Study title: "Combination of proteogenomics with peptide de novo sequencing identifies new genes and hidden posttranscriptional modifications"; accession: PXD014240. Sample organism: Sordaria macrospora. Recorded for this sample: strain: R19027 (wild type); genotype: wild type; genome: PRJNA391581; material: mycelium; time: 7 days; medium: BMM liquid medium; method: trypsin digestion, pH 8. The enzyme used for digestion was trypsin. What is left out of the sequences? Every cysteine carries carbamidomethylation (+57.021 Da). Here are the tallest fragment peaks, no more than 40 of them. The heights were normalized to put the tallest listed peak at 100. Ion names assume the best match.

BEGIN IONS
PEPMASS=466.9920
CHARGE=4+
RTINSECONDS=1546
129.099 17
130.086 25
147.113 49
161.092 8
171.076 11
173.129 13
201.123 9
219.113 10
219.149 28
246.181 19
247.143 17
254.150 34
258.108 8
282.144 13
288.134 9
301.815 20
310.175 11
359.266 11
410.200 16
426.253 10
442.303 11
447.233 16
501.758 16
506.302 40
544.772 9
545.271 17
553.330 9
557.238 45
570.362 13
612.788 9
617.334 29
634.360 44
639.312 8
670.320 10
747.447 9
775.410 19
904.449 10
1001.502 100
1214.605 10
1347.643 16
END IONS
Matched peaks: 130.086: y1-17, 147.113: y1, 219.149: a2, 247.143: b2, 310.175: y2, 447.233: y3, 544.772: y9^2, 775.410: y6, 904.449: y7, 1001.502: y8, 1347.643: y12
Peptide call: VFASLASTSPEAEKHYK [99%]
PTMs: none | Elemental formula: C84H129N21O27 | Monoisotopic mass: 1863.9367 Da | Precursor mass error: +1.2 ppm | Explained intensity: 38% | Cleavages seen: 9 of 16 | Order not shown by the fragments: V1-F2, A3-L5, A6-T8, A12-K14